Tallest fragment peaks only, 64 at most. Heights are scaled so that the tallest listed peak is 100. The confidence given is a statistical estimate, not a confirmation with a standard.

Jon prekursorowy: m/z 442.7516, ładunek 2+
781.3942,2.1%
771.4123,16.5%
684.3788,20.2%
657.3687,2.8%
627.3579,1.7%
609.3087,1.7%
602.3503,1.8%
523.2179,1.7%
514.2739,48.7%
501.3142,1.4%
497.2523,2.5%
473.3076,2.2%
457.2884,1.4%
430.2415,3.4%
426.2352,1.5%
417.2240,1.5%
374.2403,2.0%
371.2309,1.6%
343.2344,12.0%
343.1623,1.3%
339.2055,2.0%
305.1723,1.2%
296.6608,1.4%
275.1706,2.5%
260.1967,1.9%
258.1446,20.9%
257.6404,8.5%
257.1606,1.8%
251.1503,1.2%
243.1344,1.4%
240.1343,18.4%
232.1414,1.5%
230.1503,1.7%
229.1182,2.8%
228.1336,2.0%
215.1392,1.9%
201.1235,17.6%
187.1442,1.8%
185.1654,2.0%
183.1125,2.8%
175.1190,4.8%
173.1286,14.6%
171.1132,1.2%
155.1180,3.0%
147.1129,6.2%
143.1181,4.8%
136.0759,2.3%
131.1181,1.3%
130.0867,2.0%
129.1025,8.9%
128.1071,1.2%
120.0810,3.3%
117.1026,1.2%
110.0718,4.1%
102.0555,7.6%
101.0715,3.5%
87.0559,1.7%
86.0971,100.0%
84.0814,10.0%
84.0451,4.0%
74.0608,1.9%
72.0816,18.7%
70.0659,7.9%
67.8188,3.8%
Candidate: LSGLPQNR [99%]
Modifications: none; Formula: C37H65N13O12; Explained intensity: 72%; Backbone bonds with an ion: 6 of 7; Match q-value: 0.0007; From protein: L-lactate dehydrogenase (WBGene00304582, A0A8R1Z903); Residues: 153-160; Neutral mass: 883.489 Da; Residues whose order the peaks leave open: Q6-N7
Assignments:
mz,ion
175.12,y1
417.22,y3
514.27,y4
257.64,y4²⁺
627.36,y5
684.38,y6
771.41,y7
201.12,b2
258.14,b3
371.23,b4
497.25,y4-NH3
183.11,b2-H2O
240.13,b3-H2O
173.13,a2
230.15,a3
343.23,a4
143.12,int(GL-CO)
171.11,int(GL)
339.21,int(LPQ)
70.07,immonium P
84.05,immonium Q-NH3
86.10,immonium L/I
87.06,immonium N
101.07,immonium Q

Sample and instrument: Species in the dataset: Caenorhabditis briggsae and Pristionchus pacificus. Experimental condition: material: whole animals (gravid adults); genotype: wild type; treatment: IgG control (rabbit IgG); time: adult; extract: immunoprecipitation. enzyme=trypsin. Spectra were acquired by HCD fragmentation; the instrument was Q Exactive Plus.